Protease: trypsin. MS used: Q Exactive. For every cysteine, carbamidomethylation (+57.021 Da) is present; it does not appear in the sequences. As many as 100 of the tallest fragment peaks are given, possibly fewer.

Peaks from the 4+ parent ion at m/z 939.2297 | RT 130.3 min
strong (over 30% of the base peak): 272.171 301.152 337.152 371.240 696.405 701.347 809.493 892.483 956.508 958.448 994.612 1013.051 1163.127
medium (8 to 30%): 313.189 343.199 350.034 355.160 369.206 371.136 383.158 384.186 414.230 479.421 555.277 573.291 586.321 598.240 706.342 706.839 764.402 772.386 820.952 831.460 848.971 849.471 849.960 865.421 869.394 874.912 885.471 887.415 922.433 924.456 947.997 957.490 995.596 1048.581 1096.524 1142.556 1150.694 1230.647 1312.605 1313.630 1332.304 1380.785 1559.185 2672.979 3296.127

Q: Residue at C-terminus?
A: Arginine (R)

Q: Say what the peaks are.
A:
mz,ion
272.171,y2
301.152,int(TQA)
313.189,int(QAL)
343.199,b4
355.160,int(DAAP)
371.240,y3
414.230,b5
573.291,int(PSSTVT)
586.321,b7
696.405,y6
701.347,b8
809.493,y7
848.971,y17^2
849.471,y17^2 isotope
869.394,b10-18
887.415,b10
892.483,y18^2
947.997,y19-17^2
956.508,y19^2
958.448,b11
994.612,y9
1013.051,y20^2
1048.581,y21^2
1150.694,y11
1163.127,y23^2
1312.605,b15-18
1380.785,y13

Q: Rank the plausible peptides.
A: LTGAATADDAAPSSTVTQALQSGATSTEGVGKLPLDVPR
Confidence in the match: 90%

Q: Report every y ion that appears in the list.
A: y2, y3, y6, y7, y9, y11, y13, y17, y18, y19, y20, y21 and y23.

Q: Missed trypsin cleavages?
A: Yes, 1; the enzyme did not cut after K32.

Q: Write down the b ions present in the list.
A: b4, b5, b7, b8, b10 and b11.